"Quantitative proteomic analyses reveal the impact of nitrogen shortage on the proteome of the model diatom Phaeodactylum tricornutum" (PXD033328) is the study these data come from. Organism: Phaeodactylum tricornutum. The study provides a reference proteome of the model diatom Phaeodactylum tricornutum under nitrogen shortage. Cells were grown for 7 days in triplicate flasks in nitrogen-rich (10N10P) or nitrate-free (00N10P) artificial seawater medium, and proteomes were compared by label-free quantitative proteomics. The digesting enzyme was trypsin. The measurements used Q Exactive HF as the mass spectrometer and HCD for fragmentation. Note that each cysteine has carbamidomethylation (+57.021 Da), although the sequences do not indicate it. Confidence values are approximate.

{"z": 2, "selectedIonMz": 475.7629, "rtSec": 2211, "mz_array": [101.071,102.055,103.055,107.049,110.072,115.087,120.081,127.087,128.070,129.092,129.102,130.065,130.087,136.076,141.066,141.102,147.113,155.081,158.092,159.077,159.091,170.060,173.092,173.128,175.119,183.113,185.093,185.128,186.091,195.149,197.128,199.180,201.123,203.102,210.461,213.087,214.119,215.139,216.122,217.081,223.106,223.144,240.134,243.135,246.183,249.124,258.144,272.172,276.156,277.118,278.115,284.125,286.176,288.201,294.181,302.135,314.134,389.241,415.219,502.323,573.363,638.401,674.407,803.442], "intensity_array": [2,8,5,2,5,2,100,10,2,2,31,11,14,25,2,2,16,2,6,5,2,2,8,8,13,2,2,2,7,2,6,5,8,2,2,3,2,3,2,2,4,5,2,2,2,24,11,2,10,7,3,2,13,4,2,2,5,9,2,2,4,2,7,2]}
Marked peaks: 102.055 E immonium; 120.081 F immonium; 129.102 y1-18; 130.087 y1-17; 147.113 y1; 155.081 internal TA-18; 173.092 internal TA; 185.128 internal AL; 215.139 internal IE-28; 243.135 internal IE; 249.124 a2; 258.144 y2-18; 276.156 y2; 277.118 b2; 284.125 internal ETA-18; 286.176 internal TAL; 302.135 internal ETA; 389.241 y3; 415.219 internal ETAL; 502.323 y4; 573.363 y5; 674.407 y6; 803.442 y7
Possible sequences:
#1 FETALIEK, 99%
Molecular formula: C44H71N9O14 | Share of listed intensity explained: 61% | Bonds covered: 7 of 7 | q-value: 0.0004 | Protein: Translation elongation factor KOW-like domain-containing protein (PTTT1_LOCUS33227, A0A8J9X6R6) | Location: 100-107 | Residues the ladder does not order: none